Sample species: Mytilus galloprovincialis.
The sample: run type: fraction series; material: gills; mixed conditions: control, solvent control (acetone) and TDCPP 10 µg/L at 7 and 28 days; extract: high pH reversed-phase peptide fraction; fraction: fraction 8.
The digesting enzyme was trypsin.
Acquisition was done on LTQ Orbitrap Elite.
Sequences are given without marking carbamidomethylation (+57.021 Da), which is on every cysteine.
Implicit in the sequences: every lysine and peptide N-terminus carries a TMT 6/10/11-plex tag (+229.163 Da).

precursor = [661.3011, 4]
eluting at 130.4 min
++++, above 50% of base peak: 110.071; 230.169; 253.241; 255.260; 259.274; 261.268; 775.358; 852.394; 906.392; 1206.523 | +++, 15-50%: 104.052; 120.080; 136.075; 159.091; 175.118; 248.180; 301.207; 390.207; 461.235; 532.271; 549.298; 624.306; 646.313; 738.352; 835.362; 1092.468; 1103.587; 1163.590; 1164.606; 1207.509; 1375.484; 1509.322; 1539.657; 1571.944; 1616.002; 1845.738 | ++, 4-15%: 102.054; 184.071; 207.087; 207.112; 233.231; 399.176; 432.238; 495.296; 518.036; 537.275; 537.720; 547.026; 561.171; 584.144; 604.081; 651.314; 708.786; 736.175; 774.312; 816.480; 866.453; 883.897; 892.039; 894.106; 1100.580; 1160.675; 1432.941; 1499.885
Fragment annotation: immonium E = 102.054, immonium M = 104.052, immonium H = 110.071, immonium F = 120.080, immonium W = 159.091, y1 = 175.118, tag ion = 230.169, b1 = 301.207, y3 = 390.207, NHF internal = 399.176, b2 = 461.235, b3 = 532.271, y4 = 537.275, y5 = 624.306, b4 = 646.313, y6 = 738.352, b5 = 775.358, y7-17 = 835.362, y7 = 852.394, b6 = 906.392, b7 = 1092.468, b8 = 1206.523
Potential peptides: {"ACANEMWNHFNSVNNSFNTR": "99%"}
Monoisotopic mass: 2641.1753 Da
Backbone bonds with an ion: 14 of 19
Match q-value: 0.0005
Protein match: Tektin (MGAL_10B037938, A0A8B6HQ37)
Residues: 325-344
Taxon: Mytilus galloprovincialis
Precursor neutral mass: 2641.175 Da